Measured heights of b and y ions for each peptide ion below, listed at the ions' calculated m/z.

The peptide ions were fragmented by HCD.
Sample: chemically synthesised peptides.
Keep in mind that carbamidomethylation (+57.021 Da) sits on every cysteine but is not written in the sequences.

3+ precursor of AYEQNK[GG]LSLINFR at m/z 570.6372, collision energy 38
175.119 19 = y(1), 235.108 19 = b(2), 322.187 8 = y(2), 364.150 5 = b(3), 424.698 2 = b(6) 2+, 436.230 35 = y(3), 492.209 2 = b(4), 549.314 48 = y(4)
581.299 2 = b(9) 2+, 606.252 5 = b(5), 662.398 30 = y(5), 749.430 100 = y(6), 848.390 5 = b(6), 862.515 34 = y(7), 1048.506 1 = b(8), 1104.652 5 = y(8)
1218.695 4 = y(9)

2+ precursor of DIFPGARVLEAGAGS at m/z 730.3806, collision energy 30
106.050 8 = y(1), 163.071 27 = y(2), 229.118 72 = b(2), 234.108 7 = y(3), 291.130 11 = y(4), 362.167 12 = y(5), 376.187 15 = b(3), 491.210 4 = y(6)
542.791 38 = y(12) 2+, 549.801 6 = b(10) 2+, 585.319 3 = b(11) 2+, 604.294 2 = y(7), 616.325 14 = y(13) 2+, 649.349 2 = b(13) 2+, 677.859 2 = b(14) 2+, 757.399 4 = b(7)
856.468 4 = b(8), 859.463 4 = y(9), 930.500 2 = y(10), 969.552 12 = b(9), 987.522 9 = y(11), 1084.575 100 = y(12), 1098.594 21 = b(10), 1169.631 15 = b(11)
1226.653 15 = b(12), 1231.643 9 = y(13), 1297.690 7 = b(13), 1354.711 1 = b(14)

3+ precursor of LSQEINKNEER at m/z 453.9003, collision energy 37
175.119 58 = y(1), 201.123 17 = b(2), 217.106 7 = y(3) 2+, 304.162 76 = y(2), 329.182 1 = b(3), 338.175 10 = y(5) 2+, 395.196 24 = y(6) 2+, 433.204 32 = y(3)
451.738 10 = y(7) 2+, 458.225 7 = b(4), 516.259 9 = y(8) 2+, 547.247 85 = y(4), 580.289 4 = y(9) 2+, 623.805 17 = y(10) 2+, 675.342 49 = y(5), 789.385 100 = y(6)
902.469 53 = y(7), 1031.512 44 = y(8)

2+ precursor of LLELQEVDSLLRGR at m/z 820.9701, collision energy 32
175.119 13 = y(1), 227.175 42 = b(2), 232.140 16 = y(2), 356.218 43 = b(3), 388.242 2 = y(3), 458.272 12 = y(8) 2+, 469.302 13 = b(4), 501.326 2 = y(4)
522.793 4 = y(9) 2+, 586.823 9 = y(10) 2+, 597.361 9 = b(5), 614.410 1 = y(5), 643.365 59 = y(11) 2+, 701.442 100 = y(6), 707.886 29 = y(12) 2+, 726.403 11 = b(6)
764.428 14 = y(13) 2+, 816.469 9 = y(7), 825.472 4 = b(7), 915.537 9 = y(8), 940.499 20 = b(8), 1044.580 8 = y(9), 1172.638 6 = y(10), 1285.722 3 = y(11)
1409.800 5 = b(12), 1414.765 4 = y(12), 1466.821 5 = b(13)

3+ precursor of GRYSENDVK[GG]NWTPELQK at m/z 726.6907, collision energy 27
147.113 13 = y(1), 214.130 4 = b(2), 275.171 11 = y(2), 377.193 4 = b(3), 388.255 15 = y(3), 411.672 8 = b(7) 2+, 582.276 21 = b(9) 2+, 593.268 11 = b(5)
614.351 100 = y(5), 629.333 16 = y(9) 2+, 639.297 11 = b(10) 2+, 707.311 7 = b(6), 715.398 58 = y(6), 782.861 14 = b(12) 2+, 822.338 82 = b(7), 895.908 6 = b(14) 2+
901.478 42 = y(7), 921.406 68 = b(8), 1015.521 62 = y(8), 1163.544 11 = b(9), 1257.659 15 = y(9)

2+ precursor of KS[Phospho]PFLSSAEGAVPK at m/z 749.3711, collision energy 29
147.113 7 = y(1), 244.166 100 = y(2), 296.101 24 = b(2), 343.234 6 = y(3), 471.293 5 = y(5), 540.222 3 = b(4), 578.258 2 = b(11) 2+, 600.335 2 = y(6)
601.824 6 = y(12) 2+, 627.792 5 = b(12) 2+, 653.306 5 = b(5), 671.372 3 = y(7), 758.404 9 = y(8), 845.436 29 = y(9), 958.520 15 = y(10), 1027.450 4 = b(9)
1084.471 2 = b(10), 1105.589 4 = y(11), 1155.508 11 = b(11), 1202.642 43 = y(12), 1254.577 32 = b(12), 1369.640 4 = y(13)

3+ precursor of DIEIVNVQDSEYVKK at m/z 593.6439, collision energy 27
147.113 3 = y(1), 229.118 25 = b(2), 275.208 5 = y(2), 358.161 13 = b(3), 374.276 1 = y(3), 471.245 3 = b(4), 498.753 2 = y(8) 2+, 548.288 4 = y(9) 2+
605.309 18 = y(10) 2+, 654.843 39 = y(11) 2+, 711.385 31 = y(12) 2+, 753.414 6 = y(6), 775.907 100 = y(13) 2+, 868.441 9 = y(7), 996.500 14 = y(8), 1095.568 6 = y(9)
1209.611 9 = y(10), 1308.679 2 = y(11)

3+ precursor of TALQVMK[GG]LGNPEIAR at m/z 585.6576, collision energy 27
173.092 25 = b(2), 175.119 4 = y(1), 246.156 5 = y(2), 286.176 9 = b(3), 293.171 25 = y(5) 2+, 350.193 3 = y(6) 2+, 359.240 7 = y(3), 414.235 8 = b(4)
435.246 2 = y(8) 2+, 443.744 1 = b(7) 2+, 488.283 4 = y(4), 513.303 8 = b(5), 556.315 11 = y(9) 2+, 585.336 100 = y(5), 621.835 23 = y(10) 2+, 644.344 3 = b(6)
671.369 20 = y(11) 2+, 699.378 12 = y(6), 735.398 10 = y(12) 2+, 755.408 1 = b(13) 2+, 756.400 42 = y(7), 791.940 14 = y(13) 2+, 827.459 4 = y(14) 2+, 869.484 21 = y(8)
886.482 4 = b(7), 999.566 3 = b(8), 1111.622 5 = y(9), 1242.662 4 = y(10)

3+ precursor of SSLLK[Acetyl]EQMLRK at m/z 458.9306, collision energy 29
147.113 5 = y(1), 175.071 20 = b(2), 288.155 5 = b(3), 303.214 8 = y(2), 338.202 2 = y(5) 2+, 401.239 6 = b(4), 402.723 3 = y(6) 2+, 416.298 9 = y(3)
487.776 69 = y(7) 2+, 544.318 100 = y(8) 2+, 547.338 14 = y(4), 600.860 65 = y(9) 2+, 644.376 23 = y(10) 2+, 675.397 19 = y(5), 804.440 36 = y(6), 828.446 3 = b(7)
974.545 22 = y(7), 1087.629 4 = y(8)